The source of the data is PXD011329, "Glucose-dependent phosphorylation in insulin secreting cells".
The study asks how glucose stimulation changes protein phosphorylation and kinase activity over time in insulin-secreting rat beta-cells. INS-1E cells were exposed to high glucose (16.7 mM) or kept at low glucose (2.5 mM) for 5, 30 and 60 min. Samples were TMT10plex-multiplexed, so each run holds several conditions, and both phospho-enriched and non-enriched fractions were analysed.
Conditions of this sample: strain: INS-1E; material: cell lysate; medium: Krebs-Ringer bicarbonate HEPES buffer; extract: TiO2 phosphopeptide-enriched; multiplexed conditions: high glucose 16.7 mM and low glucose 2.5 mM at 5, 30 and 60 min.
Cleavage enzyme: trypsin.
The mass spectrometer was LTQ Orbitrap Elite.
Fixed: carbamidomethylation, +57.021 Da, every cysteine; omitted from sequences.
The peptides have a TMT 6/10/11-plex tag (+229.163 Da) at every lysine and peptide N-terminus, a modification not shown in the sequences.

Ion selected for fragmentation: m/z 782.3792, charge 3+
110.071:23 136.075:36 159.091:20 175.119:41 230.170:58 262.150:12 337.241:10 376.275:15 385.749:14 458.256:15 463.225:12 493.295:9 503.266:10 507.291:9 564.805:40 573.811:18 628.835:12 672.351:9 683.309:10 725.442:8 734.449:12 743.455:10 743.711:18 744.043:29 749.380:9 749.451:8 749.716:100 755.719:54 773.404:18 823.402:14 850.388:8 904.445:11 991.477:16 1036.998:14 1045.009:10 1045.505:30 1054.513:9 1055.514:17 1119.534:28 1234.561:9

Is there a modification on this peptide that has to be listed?
Yes, the following: phosphorylation on S3.

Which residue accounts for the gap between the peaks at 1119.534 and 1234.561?
They sit 115.027 apart, and that matches aspartate (D) (residue mass 115.027).

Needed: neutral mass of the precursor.
With 1.00728 as the proton mass, (m/z − 1.00728) × 3 = 2344.116 Da.

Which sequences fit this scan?
NKS[Phospho]NEDQSMGNWQIR
Estimated confidence: very strong

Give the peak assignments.
Imm-W 159.091
y1 175.119
tag ion 230.170
b3-H3PO4++ 385.749
b5-H3PO4++ 507.291
b6-H3PO4++ 564.805
b7-H3PO4++ 628.835
b8-H3PO4++ 672.351
precursor-H3PO4+++ 749.716
y6 773.404
b11-H3PO4++ 823.402
y7 904.445
y8 991.477
y9 1119.534
y10 1234.561